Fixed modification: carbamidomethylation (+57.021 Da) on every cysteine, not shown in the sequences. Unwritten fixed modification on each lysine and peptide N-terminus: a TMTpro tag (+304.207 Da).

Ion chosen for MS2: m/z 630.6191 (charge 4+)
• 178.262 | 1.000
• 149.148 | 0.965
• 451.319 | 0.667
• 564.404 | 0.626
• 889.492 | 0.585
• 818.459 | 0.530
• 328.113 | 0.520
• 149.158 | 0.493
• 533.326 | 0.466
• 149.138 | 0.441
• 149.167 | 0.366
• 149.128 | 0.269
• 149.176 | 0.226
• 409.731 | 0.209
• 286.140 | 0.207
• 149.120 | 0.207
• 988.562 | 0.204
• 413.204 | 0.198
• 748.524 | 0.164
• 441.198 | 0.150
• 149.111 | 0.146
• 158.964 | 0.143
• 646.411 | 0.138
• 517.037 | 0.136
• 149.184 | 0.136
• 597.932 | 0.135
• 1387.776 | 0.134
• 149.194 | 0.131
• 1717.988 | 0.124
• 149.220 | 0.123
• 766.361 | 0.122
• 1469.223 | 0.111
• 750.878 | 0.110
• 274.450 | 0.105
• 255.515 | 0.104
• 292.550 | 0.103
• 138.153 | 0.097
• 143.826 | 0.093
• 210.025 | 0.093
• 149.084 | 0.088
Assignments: 451.319 y1 | 564.404 y2 | 748.524 y4 | 533.326 b2 | 646.411 b3 | 818.459 b5 | 889.492 b6 | 988.562 b7 | 286.140 int. LGD | 328.113 int. PDD | 441.198 int. PDDI
Leading candidate: EVLGDAVPDDILTEAILK
P(correct): 90%
Alternatives: none
PTMs: only the fixed ones
Chemical formula: C101[13C]14H193N21[15N]4O36
Precursor error: +3.2 ppm
Source protein: HBS1-like protein (Hbs1l, Q69ZS7)
Location: 86-103
Observed mass: 2518.447 Da

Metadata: The sample derives from Mus musculus. The peptides come from proteins digested with trypsin. Mass spectrometer Orbitrap Fusion Lumos, fragmentation HCD.